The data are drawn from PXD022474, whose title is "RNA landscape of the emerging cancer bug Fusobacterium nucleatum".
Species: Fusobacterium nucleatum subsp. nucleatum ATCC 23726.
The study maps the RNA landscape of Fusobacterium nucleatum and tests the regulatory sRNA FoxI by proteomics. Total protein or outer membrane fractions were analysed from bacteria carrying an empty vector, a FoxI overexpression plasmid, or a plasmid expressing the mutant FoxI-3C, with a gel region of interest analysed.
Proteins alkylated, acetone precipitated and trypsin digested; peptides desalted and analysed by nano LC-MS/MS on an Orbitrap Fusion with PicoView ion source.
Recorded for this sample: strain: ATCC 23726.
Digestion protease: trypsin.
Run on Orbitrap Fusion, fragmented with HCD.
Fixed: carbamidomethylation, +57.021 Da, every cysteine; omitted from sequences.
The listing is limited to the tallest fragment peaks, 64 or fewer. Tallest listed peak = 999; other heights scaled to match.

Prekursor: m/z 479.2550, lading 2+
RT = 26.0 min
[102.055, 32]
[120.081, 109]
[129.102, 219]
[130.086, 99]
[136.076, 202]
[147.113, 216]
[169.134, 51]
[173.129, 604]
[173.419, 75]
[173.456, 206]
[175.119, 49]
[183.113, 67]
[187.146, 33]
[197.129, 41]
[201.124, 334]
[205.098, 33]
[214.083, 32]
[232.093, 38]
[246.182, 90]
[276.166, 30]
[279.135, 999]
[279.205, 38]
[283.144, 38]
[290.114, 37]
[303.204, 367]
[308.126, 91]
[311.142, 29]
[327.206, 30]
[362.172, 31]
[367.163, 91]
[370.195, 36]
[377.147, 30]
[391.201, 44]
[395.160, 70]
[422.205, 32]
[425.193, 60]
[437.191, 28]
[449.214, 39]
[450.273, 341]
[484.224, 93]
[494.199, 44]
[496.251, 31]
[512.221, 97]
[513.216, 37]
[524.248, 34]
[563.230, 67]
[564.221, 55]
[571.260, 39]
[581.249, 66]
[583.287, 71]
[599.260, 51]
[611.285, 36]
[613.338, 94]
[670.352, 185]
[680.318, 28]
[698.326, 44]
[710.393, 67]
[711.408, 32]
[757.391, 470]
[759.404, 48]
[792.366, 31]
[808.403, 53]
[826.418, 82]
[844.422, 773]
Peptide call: ISSGYFGVK, 99%
Modifications: none
Monoisotopic mass: 956.4967 Da
Precursor error: -1.3 ppm
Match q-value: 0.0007
From protein: HipA domain protein (HMPREF0397_1250, D5RDG5)
Species: Fusobacterium nucleatum
Peak labels: 120.081 -> Imm-F, 129.102 -> y1-18, 130.086 -> y1-17, 136.076 -> Imm-Y, 147.113 -> y1, 173.129 -> a2, 183.113 -> b2-18, 201.124 -> b2, 205.098 -> int. FG, 214.083 -> int. SSG-18, 232.093 -> int. SSG, 246.182 -> y2, 283.144 -> int. YF-28, 290.114 -> int. SGY-18, 303.204 -> y3, 308.126 -> int. SGY, 311.142 -> int. YF, 370.195 -> y7-18^2+, 395.160 -> int. SSGY, 450.273 -> y4, 613.338 -> y5, 670.352 -> y6, 757.391 -> y7, 826.418 -> y8-18, 844.422 -> y8